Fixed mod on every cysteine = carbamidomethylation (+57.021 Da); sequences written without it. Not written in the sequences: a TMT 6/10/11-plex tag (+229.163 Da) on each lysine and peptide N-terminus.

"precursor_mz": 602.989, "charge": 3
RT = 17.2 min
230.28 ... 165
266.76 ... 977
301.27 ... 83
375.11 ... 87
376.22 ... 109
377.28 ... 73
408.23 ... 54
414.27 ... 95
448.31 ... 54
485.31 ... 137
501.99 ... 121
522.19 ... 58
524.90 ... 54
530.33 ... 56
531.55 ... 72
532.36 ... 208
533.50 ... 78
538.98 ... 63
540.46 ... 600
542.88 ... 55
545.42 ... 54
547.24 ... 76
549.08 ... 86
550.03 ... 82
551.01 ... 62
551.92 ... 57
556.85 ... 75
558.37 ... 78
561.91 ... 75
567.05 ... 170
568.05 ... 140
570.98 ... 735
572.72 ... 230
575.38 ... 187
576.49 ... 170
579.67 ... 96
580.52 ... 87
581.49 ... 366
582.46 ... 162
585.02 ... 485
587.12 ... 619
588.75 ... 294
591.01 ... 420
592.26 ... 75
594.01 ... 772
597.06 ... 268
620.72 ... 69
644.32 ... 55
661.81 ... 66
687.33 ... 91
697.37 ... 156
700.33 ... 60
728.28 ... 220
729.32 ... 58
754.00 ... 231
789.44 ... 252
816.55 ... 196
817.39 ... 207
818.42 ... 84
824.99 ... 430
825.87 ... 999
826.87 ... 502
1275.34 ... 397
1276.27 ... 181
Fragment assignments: 532.36: y2+, 266.76: y2++, 540.46: y7++, 661.81: y9++, 697.37: y10++, 754.00: y11++, 414.27: b2+, 485.31: b3+, 728.28: b5+, 1275.34: b10+, 817.39: b11++, 687.33: y4-NH3+, 700.33: a5+, 301.27: b1+ or y6-H2O+++, 597.06: prec-H2O+++, 533.50: y2+ iso1, 729.32: b5+ iso1, 1276.27: b10+ iso1
Call: ALANECSQGDKR
Reliability: 98%
Could also be: n/a
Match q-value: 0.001; Organism: Homo sapiens; Observed mass: 1805.945 Da

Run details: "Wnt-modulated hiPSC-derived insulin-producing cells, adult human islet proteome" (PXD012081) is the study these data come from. The biological material was derived from Homo sapiens. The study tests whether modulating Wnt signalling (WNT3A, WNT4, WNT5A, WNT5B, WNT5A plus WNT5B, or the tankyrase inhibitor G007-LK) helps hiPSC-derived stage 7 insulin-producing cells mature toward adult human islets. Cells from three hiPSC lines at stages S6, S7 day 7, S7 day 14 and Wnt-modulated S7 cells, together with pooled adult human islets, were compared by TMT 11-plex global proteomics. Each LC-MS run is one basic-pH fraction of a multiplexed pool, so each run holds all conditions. Conditions of this sample: run type: fraction series; material: hiPSC-derived pancreatic endocrine cells and adult pancreatic islets (mixed in TMT pool); extract: basic pH reversed-phase peptide fraction. Proteolysis: trypsin. Fragmentation was carried out by CID, with Orbitrap Fusion as the instrument. The fragment scans are low resolution (about ±0.5 m/z).